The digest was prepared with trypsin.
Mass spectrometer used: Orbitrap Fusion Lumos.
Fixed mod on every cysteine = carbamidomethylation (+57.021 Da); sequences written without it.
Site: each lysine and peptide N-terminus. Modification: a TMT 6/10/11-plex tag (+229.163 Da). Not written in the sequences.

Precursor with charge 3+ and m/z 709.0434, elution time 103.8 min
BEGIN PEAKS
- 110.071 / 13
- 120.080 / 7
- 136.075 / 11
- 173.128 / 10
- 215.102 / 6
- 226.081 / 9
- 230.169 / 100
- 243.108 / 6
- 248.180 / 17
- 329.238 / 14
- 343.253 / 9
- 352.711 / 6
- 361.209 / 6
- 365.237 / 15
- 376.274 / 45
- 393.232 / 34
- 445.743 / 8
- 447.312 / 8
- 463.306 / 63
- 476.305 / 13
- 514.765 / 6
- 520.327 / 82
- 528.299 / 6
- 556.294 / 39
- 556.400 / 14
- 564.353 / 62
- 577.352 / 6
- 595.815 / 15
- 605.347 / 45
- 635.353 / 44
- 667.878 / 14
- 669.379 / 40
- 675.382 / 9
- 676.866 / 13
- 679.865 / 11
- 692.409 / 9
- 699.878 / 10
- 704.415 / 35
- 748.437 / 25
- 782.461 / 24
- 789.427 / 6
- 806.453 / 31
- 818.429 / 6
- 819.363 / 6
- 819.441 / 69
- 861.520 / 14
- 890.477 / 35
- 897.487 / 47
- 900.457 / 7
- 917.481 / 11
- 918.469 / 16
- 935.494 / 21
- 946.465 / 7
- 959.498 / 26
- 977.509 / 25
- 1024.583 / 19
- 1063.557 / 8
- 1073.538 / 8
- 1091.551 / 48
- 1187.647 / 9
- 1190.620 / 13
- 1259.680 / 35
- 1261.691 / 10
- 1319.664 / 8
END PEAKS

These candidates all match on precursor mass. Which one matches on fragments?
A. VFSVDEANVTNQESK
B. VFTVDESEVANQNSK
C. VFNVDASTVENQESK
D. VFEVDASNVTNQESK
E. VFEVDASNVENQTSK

E, sequence VFEVDASNVENQTSK.

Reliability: confident
Peak annotations: {"376.274": "y1", "463.306": "y2", "564.353": "y3", "692.409": "y4", "806.453": "y5", "935.494": "y6", "329.238": "b1", "476.305": "b2", "605.347": "b3", "704.415": "b4", "819.441": "b5", "890.477": "b6", "977.509": "b7", "1091.551": "b8", "1190.620": "b9", "1319.664": "b10", "675.382": "y4-NH3", "789.427": "y5-NH3", "917.481": "y6-H2O", "918.469": "y6-NH3", "959.498": "b7-H2O", "1073.538": "b8-H2O", "577.352": "a3", "1063.557": "a8", "215.102": "VD internal", "243.108": "NQ internal", "120.080": "imm(F)", "230.169": "whole tag"}